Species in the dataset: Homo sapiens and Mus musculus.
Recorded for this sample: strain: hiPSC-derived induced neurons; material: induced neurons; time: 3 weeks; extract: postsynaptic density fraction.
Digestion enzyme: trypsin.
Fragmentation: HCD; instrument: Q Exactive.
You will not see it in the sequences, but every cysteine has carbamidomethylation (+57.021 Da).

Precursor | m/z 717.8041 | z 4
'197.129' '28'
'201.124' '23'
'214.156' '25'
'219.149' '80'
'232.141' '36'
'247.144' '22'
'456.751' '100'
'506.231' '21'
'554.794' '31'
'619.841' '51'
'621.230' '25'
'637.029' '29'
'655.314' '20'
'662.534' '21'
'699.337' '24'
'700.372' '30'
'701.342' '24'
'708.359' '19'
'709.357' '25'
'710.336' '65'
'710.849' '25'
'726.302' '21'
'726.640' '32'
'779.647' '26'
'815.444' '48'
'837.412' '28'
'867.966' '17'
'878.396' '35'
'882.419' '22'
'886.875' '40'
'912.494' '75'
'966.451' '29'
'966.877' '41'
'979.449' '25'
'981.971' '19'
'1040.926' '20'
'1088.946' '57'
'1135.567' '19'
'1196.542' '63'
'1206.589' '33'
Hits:
- FVEGVCPFCGYEEARGDQCDKCGK, 0.60
- something else, 0.40
Observed mass: 2867.187 Da
Peak labels:
'197.129' '28' = ?
'201.124' '23' = ?
'214.156' '25' = ?
'219.149' '80' = a2+
'232.141' '36' = ?
'247.144' '22' = b2+
'456.751' '100' = ?
'506.231' '21' = ?
'554.794' '31' = ?
'619.841' '51' = ?
'621.230' '25' = ?
'637.029' '29' = ?
'655.314' '20' = ?
'662.534' '21' = ?
'699.337' '24' = ?
'700.372' '30' = ?
'701.342' '24' = ?
'708.359' '19' = ?
'709.357' '25' = ?
'710.336' '65' = ?
'710.849' '25' = ?
'726.302' '21' = y18+++
'726.640' '32' = y18+++ isotope
'779.647' '26' = y19+++
'815.444' '48' = ?
'837.412' '28' = ?
'867.966' '17' = ?
'878.396' '35' = ?
'882.419' '22' = ?
'886.875' '40' = y15++
'912.494' '75' = ?
'966.451' '29' = ?
'966.877' '41' = y16++
'979.449' '25' = ?
'981.971' '19' = ?
'1040.926' '20' = ?
'1088.946' '57' = y18++
'1135.567' '19' = ?
'1196.542' '63' = ?
'1206.589' '33' = ?